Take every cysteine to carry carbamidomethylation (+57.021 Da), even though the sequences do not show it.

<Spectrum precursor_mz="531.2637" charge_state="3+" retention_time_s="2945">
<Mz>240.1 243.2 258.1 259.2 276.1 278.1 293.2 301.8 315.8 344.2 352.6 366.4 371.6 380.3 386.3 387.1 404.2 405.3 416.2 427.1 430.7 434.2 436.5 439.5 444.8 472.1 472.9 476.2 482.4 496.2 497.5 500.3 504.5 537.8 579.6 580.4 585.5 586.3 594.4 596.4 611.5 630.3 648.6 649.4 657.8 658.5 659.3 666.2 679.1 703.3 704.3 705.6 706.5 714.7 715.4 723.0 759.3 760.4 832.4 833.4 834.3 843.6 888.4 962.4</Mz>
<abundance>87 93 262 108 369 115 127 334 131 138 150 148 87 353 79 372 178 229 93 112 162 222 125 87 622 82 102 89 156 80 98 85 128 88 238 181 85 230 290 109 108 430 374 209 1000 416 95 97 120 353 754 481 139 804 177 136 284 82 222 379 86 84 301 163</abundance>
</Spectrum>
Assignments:
y2+: 276.1
y3+: 405.3
y5+: 704.3
y6+: 833.4
y7+: 962.4
y10++: 657.8
b2+: 278.1
b3+: 434.2
b5+: 630.3
b5++: 315.8
b6+: 759.3
b6++: 380.3
b7+: 888.4
b7++: 444.8
b8++: 537.8
b9++: 594.4
b10++: 659.3
y4-H2O+: 500.3
b3-H2O+: 416.2
y11++ or b11-H2O++: 714.7
b6+ M+1: 760.4
y6+ M+1: 834.3
What it could be:
1. YNRPVEEWLQ[Deamidated]EK 0.95
Mods: deamidation on Q10
Elemental formula: C72H106N18O23
Explained intensity: 49%
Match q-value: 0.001
Precursor neutral mass: 1590.769 Da
Order taken from the database: Y1-N2, P4-V5, E11-K12

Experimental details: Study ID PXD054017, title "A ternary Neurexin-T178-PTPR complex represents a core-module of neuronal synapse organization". Species in the dataset: Mus musculus and Rattus norvegicus. Sample conditions: material: brain membrane fraction; treatment: affinity purification with anti-NRX3; method: Orbitrap Elite, CID top10. Digestion enzyme: trypsin. Fragment tolerance: 0.5 m/z.